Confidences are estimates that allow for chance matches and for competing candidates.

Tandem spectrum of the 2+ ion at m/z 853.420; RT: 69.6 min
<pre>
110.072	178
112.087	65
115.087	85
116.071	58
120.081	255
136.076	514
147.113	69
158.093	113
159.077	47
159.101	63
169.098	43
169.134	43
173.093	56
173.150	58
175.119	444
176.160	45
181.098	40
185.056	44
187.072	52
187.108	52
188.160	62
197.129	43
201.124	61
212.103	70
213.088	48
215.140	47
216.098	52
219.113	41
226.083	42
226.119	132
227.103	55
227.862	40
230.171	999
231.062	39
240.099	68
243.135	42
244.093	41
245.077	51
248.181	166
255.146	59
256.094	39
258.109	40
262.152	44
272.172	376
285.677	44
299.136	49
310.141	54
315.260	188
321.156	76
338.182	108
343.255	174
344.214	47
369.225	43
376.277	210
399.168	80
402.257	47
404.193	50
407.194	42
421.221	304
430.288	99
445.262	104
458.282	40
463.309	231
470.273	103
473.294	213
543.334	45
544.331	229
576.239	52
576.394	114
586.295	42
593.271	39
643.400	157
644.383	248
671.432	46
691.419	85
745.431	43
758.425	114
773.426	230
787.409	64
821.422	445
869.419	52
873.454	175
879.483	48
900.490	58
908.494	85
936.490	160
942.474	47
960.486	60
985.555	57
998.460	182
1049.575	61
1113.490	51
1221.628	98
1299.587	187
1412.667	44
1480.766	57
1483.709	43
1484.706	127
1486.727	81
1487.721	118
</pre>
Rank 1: [TMT6plex]-ISVDEYIGDM[Oxidation]YR
Posterior probability: 0.99
Calculated monoisotopic mass: 1704.8232 Da
Matched intensity: 45%
Protein match: Reticulocalbin-3 (scf, Q9W0H8)
Protein positions: 221-232
Peak identities:
230.17,tag ion
136.08,immonium Y
821.42,parent-64^2
175.12,y1
421.22,y3-64
644.38,b4
773.43,b5
315.26,a1
1299.59,y11-64
998.46,y8-64
343.26,b1
936.49,b6
158.09,y1-17
338.18,y2
430.29,b2
1221.63,b9
908.49,a6
321.16,y2-17
112.09,immonium R-17
1049.58,b7
869.42,y7-64
1113.49,y9-64
745.43,a5
593.27,y5-64

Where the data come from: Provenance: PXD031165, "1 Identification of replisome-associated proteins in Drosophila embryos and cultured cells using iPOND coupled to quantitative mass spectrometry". The sample comes from Drosophila melanogaster. Conditions of this sample: extract: iPOND streptavidin pull-down of EdU-labelled nascent chromatin; multiplexed conditions: EdU pulse and thymidine chase replicates. Protease: trypsin. Fragmentation mode: HCD.